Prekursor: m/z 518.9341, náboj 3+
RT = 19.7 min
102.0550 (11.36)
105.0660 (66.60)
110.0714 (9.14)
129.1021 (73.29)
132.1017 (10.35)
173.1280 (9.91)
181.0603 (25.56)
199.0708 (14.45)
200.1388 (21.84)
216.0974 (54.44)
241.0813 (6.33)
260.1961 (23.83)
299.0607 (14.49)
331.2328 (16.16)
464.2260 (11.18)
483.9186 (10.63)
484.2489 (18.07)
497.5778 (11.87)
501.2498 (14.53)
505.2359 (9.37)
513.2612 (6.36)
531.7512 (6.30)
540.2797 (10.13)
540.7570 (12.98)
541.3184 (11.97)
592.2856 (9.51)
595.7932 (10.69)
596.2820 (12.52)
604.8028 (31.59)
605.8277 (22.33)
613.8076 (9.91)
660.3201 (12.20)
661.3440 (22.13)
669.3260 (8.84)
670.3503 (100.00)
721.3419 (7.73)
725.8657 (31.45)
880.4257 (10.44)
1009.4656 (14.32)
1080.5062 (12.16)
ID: SQEEQVRTHEAKL (secure, 99%)
Modifications: none; Elemental formula: C64H107N21O24; Mass error: +0.4 ppm; Bond coverage: 5 of 12; From protein: PH and SEC7 domain-containing protein 1 (PSD, A5PKW4); Protein positions: 899-911; Organism: Homo sapiens; Observed mass: 1553.780 Da
Peaks accounted for:
- imm E, 102.0550
- imm H, 110.0714
- y1, 132.1017
- b2-NH3, 199.0708
- int. AK, 200.1388
- b2, 216.0974
- y2, 260.1961
- y3, 331.2328
- p-NH3(3+), 513.2612
- y10(2+), 605.8277
- y11-H2O(2+), 661.3440
- y11(2+), 670.3503
- y12-NH3(2+), 725.8657

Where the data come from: Species of origin: Homo sapiens. Digestion enzyme: chymotrypsin. Which instrument and fragmentation? Q Exactive Plus and HCD.